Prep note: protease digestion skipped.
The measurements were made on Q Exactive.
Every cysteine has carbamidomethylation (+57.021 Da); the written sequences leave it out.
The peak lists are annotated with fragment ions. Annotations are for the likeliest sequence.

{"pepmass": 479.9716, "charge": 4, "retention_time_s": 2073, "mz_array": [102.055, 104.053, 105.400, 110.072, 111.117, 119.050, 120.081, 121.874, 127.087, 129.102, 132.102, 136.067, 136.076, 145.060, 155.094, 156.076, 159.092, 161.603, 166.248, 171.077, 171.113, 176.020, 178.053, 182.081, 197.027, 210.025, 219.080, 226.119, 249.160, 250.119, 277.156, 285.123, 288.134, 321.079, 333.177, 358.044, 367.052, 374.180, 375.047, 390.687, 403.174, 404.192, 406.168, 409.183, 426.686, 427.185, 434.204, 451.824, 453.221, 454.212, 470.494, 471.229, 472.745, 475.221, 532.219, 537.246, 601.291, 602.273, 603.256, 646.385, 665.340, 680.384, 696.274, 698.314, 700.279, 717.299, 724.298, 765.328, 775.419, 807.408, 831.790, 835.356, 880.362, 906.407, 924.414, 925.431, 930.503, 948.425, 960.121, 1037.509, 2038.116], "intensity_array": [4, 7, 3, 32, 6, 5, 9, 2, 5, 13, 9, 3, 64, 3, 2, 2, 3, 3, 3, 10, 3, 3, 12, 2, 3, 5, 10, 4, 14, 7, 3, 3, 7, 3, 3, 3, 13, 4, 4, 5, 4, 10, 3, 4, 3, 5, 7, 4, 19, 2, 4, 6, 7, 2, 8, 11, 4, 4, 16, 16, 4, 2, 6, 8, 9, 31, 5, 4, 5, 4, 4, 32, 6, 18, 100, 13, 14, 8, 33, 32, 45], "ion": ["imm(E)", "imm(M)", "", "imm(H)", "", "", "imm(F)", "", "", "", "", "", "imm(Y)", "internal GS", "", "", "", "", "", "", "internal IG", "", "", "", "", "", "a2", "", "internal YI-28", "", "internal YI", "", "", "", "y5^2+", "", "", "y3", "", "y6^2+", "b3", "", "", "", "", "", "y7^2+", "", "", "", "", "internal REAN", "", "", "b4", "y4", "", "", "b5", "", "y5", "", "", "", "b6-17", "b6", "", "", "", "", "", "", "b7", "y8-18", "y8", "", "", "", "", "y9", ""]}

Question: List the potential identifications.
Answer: DMREANYIGSDKYFHA (almost certain)

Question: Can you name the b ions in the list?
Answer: b3, b4, b5, b6 and b7.